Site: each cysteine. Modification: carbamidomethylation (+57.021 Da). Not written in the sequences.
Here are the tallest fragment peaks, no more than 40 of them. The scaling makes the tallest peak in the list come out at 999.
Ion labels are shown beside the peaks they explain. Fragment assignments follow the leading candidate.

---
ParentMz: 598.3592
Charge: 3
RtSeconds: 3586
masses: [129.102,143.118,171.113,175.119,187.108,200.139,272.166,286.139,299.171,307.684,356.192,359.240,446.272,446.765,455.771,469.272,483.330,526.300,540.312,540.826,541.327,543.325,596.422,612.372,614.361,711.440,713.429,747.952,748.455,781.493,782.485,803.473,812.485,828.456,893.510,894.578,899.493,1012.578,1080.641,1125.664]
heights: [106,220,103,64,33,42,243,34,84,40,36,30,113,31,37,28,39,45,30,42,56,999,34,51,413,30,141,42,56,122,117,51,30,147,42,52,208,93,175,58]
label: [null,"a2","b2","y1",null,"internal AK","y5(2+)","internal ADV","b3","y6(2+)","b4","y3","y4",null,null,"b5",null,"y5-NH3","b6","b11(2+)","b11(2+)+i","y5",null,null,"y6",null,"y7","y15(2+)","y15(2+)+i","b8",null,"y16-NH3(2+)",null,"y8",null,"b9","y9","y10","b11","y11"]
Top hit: GIQGLAKLIADVAPSAIR
Assignment confidence: very strong
Competing matches: none
Modified residues: none | Formula: C80H141N23O23 | Theoretical neutral mass: 1792.0571 Da | Mass error: -0.7 ppm | Explained intensity: 87% | Measured neutral mass: 1792.056 Da | Stretches of unproven order: G1-I2, A16-I17

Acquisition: Derived from Homo sapiens. Peptides were generated by digestion with trypsin. Peptide fragmentation: HCD.